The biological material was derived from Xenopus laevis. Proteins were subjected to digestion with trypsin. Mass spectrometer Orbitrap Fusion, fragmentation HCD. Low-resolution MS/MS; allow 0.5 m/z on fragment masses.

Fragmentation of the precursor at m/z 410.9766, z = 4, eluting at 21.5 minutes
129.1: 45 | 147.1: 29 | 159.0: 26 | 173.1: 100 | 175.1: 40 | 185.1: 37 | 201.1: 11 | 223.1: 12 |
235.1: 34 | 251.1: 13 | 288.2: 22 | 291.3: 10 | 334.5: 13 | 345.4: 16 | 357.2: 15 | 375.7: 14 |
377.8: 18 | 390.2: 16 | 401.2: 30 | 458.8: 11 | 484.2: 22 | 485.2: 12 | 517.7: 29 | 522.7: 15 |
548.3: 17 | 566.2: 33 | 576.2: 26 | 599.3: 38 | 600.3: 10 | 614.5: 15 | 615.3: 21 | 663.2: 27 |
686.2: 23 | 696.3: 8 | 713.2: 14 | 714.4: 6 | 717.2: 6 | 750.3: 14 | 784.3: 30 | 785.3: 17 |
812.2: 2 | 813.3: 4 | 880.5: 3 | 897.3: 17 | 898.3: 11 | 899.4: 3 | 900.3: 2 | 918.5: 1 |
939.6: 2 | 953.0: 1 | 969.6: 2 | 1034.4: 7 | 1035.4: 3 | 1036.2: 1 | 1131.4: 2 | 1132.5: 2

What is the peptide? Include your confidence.
TVLVPPHLAHGESGAR [very strong]

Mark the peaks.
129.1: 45 n/a | 147.1: 29 n/a | 159.0: 26 n/a | 173.1: 100 a(2) | 175.1: 40 y(1) | 185.1: 37 n/a | 201.1: 11 b(2) | 223.1: 12 n/a |
235.1: 34 n/a | 251.1: 13 n/a | 288.2: 22 n/a | 291.3: 10 n/a | 334.5: 13 n/a | 345.4: 16 y(10)³⁺ | 357.2: 15 y(7)²⁺ | 375.7: 14 n/a |
377.8: 18 y(11)³⁺ | 390.2: 16 y(4) | 401.2: 30 n/a | 458.8: 11 n/a | 484.2: 22 n/a | 485.2: 12 n/a | 517.7: 29 y(10)²⁺ | 522.7: 15 n/a |
548.3: 17 n/a | 566.2: 33 y(11)²⁺ | 576.2: 26 y(6) | 599.3: 38 n/a | 600.3: 10 n/a | 614.5: 15 n/a | 615.3: 21 y(12)²⁺ | 663.2: 27 n/a |
686.2: 23 n/a | 696.3: 8 y(7)-NH3 | 713.2: 14 y(7) | 714.4: 6 y(7)+i | 717.2: 6 n/a | 750.3: 14 n/a | 784.3: 30 y(8) | 785.3: 17 y(8)+i |
812.2: 2 n/a | 813.3: 4 n/a | 880.5: 3 y(9)-NH3 | 897.3: 17 y(9) | 898.3: 11 y(9)+i | 899.4: 3 n/a | 900.3: 2 n/a | 918.5: 1 n/a |
939.6: 2 n/a | 953.0: 1 n/a | 969.6: 2 n/a | 1034.4: 7 y(10) | 1035.4: 3 y(10)+i | 1036.2: 1 n/a | 1131.4: 2 y(11) | 1132.5: 2 n/a

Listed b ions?
b2.

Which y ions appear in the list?
y1, y4, y6, y7, y8, y9, y10, y11 and y12.